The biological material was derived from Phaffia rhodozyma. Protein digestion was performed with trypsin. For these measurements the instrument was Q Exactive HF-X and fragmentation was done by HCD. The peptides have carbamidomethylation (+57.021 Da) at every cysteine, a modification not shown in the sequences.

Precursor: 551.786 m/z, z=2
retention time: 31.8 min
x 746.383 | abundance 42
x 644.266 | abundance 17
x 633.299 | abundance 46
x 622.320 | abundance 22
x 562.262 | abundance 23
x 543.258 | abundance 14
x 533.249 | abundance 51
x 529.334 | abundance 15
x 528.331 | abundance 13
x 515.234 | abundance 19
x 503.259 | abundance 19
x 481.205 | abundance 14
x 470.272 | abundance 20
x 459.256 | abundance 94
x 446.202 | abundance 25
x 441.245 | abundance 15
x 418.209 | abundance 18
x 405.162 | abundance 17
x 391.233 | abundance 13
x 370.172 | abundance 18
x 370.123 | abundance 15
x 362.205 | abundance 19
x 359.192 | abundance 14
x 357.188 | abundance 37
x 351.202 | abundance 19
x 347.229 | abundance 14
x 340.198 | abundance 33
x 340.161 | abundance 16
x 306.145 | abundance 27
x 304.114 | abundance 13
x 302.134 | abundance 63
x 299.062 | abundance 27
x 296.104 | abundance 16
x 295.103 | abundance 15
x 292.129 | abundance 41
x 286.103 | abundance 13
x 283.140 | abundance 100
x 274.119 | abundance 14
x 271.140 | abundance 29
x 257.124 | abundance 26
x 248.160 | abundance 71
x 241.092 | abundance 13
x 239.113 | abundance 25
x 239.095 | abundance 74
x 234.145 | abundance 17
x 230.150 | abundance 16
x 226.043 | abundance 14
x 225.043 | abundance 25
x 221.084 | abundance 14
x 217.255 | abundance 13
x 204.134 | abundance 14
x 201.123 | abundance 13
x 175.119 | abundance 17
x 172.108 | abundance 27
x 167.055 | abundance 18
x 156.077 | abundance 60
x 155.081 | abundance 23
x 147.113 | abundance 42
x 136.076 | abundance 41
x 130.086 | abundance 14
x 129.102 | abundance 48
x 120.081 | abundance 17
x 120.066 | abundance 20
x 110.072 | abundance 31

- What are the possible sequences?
  NK[+114.0429]IAGFTTH [99%]

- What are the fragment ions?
  110.072: imm H, 120.081: imm F, 156.077: y1, 239.113: y2-18, 257.124: y2, 340.161: b2-17, 357.188: b2, 470.272: b3, 562.262: y5, 633.299: y6, 746.383: y7

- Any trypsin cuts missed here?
  Zero missed sites.

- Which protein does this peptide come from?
  40s ribosomal protein s17 (A0A0F7SNK2), residues 104 to 112.

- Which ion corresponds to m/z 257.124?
  Peak m/z 257.124 -> y2: the last 2 residues (TH), charge 1+.

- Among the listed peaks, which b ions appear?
  b2 and b3.